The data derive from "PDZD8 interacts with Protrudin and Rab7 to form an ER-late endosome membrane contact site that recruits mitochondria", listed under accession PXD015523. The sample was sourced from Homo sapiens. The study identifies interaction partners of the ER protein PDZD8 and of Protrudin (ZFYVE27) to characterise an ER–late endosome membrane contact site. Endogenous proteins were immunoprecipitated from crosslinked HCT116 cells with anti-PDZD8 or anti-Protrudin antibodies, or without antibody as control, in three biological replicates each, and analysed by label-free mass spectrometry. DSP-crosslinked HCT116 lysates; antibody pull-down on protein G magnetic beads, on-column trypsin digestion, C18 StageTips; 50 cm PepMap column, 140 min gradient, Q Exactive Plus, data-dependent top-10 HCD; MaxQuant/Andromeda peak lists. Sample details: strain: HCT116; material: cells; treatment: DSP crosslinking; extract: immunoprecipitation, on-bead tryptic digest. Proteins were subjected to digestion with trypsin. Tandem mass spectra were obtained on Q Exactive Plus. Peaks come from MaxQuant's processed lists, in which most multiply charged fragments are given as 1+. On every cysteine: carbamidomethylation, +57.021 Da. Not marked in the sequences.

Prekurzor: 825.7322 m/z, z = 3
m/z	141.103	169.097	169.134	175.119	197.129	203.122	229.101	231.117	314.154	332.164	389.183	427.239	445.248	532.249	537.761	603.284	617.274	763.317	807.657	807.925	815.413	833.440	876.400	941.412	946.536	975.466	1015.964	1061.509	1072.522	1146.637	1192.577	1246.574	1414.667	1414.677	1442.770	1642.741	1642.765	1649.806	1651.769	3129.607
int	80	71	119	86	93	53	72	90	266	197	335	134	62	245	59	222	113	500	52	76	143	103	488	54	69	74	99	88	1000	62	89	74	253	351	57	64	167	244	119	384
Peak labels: {"int. PA-CO": 141.10, "int. PA": 169.10, "int. PV-CO": 169.13, "y1": 175.12, "int. PV": 197.13, "a2": 203.12, "int. PM": 229.10, "b2": 231.12, "b3-H2O": 314.15, "b3": 332.16, "int. PYQ": 389.18, "b4-H2O": 427.24, "b4": 445.25, "y5": 532.25, "y6": 603.28, "int. PYQPM": 617.27, "y7": 763.32, "b7-H2O": 815.41, "y8": 876.40, "y9": 975.47, "b9": 1061.51, "y10": 1072.52, "y12": 1246.57, "y14": 1414.68, "y16": 1642.77}
Sequence: VMTIPYQPMPASSPVICAGGQDR
Probability: 99%
Modified residues: only the fixed ones
Formula: C106H171N29O33S3
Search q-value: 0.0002
Protein match: Poly(rC)-binding protein 1 (PCBP1, Q15365)
Residues: 178-200
Stretches of unproven order: V1-M2, P5-Q7, P8-M9, P10-A11, G19-D22